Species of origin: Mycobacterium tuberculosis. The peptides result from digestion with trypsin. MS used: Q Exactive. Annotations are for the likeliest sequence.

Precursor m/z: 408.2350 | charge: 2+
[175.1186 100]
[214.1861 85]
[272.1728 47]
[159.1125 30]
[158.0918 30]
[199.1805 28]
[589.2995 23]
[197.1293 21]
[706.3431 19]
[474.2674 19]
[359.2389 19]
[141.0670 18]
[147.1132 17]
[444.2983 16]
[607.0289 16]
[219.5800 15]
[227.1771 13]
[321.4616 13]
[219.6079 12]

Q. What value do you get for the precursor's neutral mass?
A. 814.455 Da, which is the difference m/z − 1.00728 multiplied by 2.

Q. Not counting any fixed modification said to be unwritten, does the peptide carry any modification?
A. Nope.

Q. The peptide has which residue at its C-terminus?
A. Arginine (R)

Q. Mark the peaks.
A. {"y1 +R": 175.1186, "y3 +AL": 359.2389, "y4 +D": 474.2674, "y5 +D": 589.2995, "b2 +IL": 227.1771, "y1-NH3": 158.0918, "a2": 199.1805}

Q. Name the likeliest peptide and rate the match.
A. ILDDALR
Est. probability: 98%

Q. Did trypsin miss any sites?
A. Missed sites: 0.

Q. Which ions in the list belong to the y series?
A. y1, y3, y4 and y5.

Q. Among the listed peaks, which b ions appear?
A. b2.

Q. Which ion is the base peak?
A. That's y1 at m/z 175.1186, in other words the last residue (R), charge 1+.